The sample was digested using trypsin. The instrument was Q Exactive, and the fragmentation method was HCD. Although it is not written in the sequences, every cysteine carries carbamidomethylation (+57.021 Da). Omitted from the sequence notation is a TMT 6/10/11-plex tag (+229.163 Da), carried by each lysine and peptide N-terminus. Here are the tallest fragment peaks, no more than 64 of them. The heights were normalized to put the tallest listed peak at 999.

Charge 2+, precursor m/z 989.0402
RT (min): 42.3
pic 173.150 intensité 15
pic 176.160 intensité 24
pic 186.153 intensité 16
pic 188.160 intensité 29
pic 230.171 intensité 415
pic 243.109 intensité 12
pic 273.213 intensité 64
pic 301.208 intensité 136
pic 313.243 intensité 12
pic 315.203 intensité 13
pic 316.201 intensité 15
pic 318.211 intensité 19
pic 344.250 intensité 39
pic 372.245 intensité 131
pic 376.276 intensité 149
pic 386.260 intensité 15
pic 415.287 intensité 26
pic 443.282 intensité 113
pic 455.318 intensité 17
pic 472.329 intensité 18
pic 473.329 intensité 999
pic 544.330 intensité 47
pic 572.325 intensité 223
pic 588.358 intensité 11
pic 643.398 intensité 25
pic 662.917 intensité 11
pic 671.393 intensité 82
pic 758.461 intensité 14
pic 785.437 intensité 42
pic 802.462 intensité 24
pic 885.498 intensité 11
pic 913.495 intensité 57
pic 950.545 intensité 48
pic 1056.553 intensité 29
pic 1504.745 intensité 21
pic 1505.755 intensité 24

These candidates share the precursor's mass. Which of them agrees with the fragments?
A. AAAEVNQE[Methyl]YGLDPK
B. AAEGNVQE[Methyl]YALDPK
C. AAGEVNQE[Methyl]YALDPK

A, peptide AAAEVNQE[Methyl]YGLDPK.

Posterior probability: 90%
Fragment assignments: 230.171 -> cleaved tag, 243.109 -> NQ internal, 273.213 -> a1, 301.208 -> b1, 344.250 -> a2, 372.245 -> b2, 376.276 -> y1, 415.287 -> a3, 443.282 -> b3, 455.318 -> y2-H2O, 473.329 -> y2, 544.330 -> a4, 572.325 -> b4, 588.358 -> y3, 643.398 -> a5, 671.393 -> b5, 758.461 -> y5, 785.437 -> b6, 885.498 -> a7, 913.495 -> b7, 1056.553 -> b8, 1504.745 -> b12, 1505.755 -> b12 iso1